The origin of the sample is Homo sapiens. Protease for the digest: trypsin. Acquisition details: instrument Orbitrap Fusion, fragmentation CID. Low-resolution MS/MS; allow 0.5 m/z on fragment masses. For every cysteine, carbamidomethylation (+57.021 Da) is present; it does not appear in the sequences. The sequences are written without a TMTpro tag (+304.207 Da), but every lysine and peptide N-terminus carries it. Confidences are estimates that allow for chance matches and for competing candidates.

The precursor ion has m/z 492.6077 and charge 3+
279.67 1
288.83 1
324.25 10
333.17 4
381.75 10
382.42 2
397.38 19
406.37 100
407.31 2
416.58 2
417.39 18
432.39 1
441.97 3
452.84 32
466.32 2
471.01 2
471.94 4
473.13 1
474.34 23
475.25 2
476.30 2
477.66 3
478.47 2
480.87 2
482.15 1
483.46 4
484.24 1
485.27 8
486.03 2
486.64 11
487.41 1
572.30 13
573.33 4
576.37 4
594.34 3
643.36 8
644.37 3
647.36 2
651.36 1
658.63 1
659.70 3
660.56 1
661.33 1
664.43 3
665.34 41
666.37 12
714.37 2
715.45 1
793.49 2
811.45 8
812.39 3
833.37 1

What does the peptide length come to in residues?
Number of residues: 12.

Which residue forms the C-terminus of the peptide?
Arginine, R.

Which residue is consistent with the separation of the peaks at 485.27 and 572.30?
Taking the difference yields 87.03, in agreement with serine (S), residue mass 87.03.

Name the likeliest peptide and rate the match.
  TSTAPAASPNVR 99%

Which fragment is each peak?
  381.75 b5^2+
  397.38 y8-H2O^2+
  406.37 y8^2+
  417.39 b6^2+
  441.97 y9^2+
  452.84 b7^2+
  485.27 y4
  486.64 p-H2O^3+
  572.30 y5
  573.33 y5 isotope
  576.37 b3-H2O
  594.34 b3
  643.36 y6
  644.37 y6 isotope
  665.34 b4
  666.37 b4 isotope
  714.37 y7
  715.45 y7 isotope
  811.45 y8
  812.39 y8 isotope

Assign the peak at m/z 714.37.
Identity of m/z 714.37: y7 - the last 7 residues (AASPNVR), charge 1+.

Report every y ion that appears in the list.
y4, y5, y6, y7, y8 and y9.

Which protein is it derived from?
Pyruvate carboxylase, mitochondrial (PC, P11498), residues 19 to 30.